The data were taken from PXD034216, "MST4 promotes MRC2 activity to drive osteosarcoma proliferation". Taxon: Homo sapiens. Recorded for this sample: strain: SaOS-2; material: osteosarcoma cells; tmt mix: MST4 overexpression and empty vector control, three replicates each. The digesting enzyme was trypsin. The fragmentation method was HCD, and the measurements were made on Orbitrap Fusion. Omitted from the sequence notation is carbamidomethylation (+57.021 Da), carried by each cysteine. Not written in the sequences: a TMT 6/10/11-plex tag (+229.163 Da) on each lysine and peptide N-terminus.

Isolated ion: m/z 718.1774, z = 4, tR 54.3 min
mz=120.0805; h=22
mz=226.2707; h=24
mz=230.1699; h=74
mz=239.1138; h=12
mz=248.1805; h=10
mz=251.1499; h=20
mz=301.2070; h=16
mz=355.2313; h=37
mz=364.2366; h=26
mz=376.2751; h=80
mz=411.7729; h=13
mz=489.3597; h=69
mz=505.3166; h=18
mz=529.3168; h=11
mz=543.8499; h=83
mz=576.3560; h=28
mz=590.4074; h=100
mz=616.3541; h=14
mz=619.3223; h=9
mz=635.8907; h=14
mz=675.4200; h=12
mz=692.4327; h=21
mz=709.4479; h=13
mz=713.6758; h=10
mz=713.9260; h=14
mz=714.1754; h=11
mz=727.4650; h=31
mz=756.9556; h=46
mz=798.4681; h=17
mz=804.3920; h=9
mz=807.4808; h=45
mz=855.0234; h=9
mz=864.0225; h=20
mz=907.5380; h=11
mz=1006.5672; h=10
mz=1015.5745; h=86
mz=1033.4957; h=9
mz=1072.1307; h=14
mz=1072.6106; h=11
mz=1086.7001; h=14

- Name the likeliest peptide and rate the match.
  AVESLKPSIETLSTDLHTIK, secure, 99%

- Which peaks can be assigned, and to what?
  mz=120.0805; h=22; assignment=n/a
mz=226.2707; h=24; assignment=n/a
mz=230.1699; h=74; assignment=tag ion
mz=239.1138; h=12; assignment=int HT
mz=248.1805; h=10; assignment=n/a
mz=251.1499; h=20; assignment=int LH
mz=301.2070; h=16; assignment=b1
mz=355.2313; h=37; assignment=y4-H2O++
mz=364.2366; h=26; assignment=y4++
mz=376.2751; h=80; assignment=y1
mz=411.7729; h=13; assignment=y5-H2O++
mz=489.3597; h=69; assignment=y2
mz=505.3166; h=18; assignment=n/a
mz=529.3168; h=11; assignment=b3
mz=543.8499; h=83; assignment=b6++
mz=576.3560; h=28; assignment=n/a
mz=590.4074; h=100; assignment=y3
mz=616.3541; h=14; assignment=b4
mz=619.3223; h=9; assignment=n/a
mz=635.8907; h=14; assignment=b8++
mz=675.4200; h=12; assignment=n/a
mz=692.4327; h=21; assignment=b9++
mz=709.4479; h=13; assignment=y4-H2O
mz=713.6758; h=10; assignment=prec-H2O++++
mz=713.9260; h=14; assignment=prec-NH3++++
mz=714.1754; h=11; assignment=prec-NH3++++ M+1
mz=727.4650; h=31; assignment=y4
mz=756.9556; h=46; assignment=b10++
mz=798.4681; h=17; assignment=b11-H2O++
mz=804.3920; h=9; assignment=n/a
mz=807.4808; h=45; assignment=b11++
mz=855.0234; h=9; assignment=b12-H2O++
mz=864.0225; h=20; assignment=b12++
mz=907.5380; h=11; assignment=b13++
mz=1006.5672; h=10; assignment=b15-H2O++
mz=1015.5745; h=86; assignment=b15++
mz=1033.4957; h=9; assignment=n/a
mz=1072.1307; h=14; assignment=n/a
mz=1072.6106; h=11; assignment=n/a
mz=1086.7001; h=14; assignment=b6

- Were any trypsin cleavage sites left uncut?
  There are none.

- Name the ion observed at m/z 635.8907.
  Ion b8++ is the peak at m/z 635.8907: the first 8 residues (AVESLKPS), charge 2+.

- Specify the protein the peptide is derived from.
  Arf-GAP with SH3 domain, ANK repeat and PH domain-containing protein 2 (ASAP2, O43150), residues 237 to 256.

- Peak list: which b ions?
  b1, b3, b4, b6, b8, b9, b10, b11, b12, b13 and b15.